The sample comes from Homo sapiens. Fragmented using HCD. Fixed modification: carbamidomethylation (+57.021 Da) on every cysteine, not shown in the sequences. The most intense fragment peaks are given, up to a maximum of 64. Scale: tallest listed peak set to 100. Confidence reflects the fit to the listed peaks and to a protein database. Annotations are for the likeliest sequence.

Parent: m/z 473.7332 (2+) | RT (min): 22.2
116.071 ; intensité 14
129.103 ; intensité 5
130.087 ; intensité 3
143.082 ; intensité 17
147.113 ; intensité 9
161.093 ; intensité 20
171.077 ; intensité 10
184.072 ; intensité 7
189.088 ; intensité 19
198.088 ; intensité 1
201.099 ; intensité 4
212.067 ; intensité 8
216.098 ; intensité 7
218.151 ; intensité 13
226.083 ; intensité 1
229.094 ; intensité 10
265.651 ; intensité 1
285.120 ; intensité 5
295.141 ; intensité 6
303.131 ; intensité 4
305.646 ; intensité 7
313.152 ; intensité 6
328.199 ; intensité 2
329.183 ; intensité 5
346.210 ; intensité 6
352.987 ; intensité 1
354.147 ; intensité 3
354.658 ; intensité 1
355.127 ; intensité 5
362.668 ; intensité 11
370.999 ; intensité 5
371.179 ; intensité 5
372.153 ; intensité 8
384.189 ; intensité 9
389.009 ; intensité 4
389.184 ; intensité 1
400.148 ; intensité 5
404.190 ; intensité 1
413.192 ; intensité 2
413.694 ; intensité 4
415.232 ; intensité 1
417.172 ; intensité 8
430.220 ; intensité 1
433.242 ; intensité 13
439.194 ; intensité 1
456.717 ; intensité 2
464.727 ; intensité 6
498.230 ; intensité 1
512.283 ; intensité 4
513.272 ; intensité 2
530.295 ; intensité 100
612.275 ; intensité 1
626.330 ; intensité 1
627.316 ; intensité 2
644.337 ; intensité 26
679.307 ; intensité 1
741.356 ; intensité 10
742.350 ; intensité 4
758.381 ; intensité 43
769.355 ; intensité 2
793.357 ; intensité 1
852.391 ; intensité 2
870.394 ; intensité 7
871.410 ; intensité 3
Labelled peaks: 147.113 (y1 +K) | 218.151 (y2 +A) | 346.210 (y3 +Q) | 433.242 (y4 +S) | 530.295 (y5 +P) | 265.651 (y5++) | 644.337 (y6 +N) | 758.381 (y7 +N) | 430.220 (y8++ +T) | 189.088 (b2 +ST) | 303.131 (b3 +N) | 417.172 (b4 +N) | 129.103 (y1-H2O) | 130.087 (y1-NH3) | 328.199 (y3-H2O) | 329.183 (y3-NH3) | 415.232 (y4-H2O) | 512.283 (y5-H2O) | 513.272 (y5-NH3) | 626.330 (y6-H2O) | 627.316 (y6-NH3) | 741.356 (y7-NH3) | 371.179 (y7-NH3++) | 171.077 (b2-H2O) | 285.120 (b3-H2O) | 400.148 (b4-NH3) | 161.093 (a2) | 464.727 (p-H2O++) | 198.088 (internal TN-H2O) | 201.099 (internal NN-CO) | 216.098 (internal TN) | 229.094 (internal NN) | 295.141 (internal PSQ-H2O) | 313.152 (internal PSQ) | 384.189 (internal PSQA)
Plausible peptides:
1. STNNPSQAK (prob. 0.99)
Modified residues: none
Calculated monoisotopic mass: 945.4516 Da
Mass error: +0.3 ppm
Share of listed intensity explained: 74%
Protein's organism: Homo sapiens
Observed mass: 945.452 Da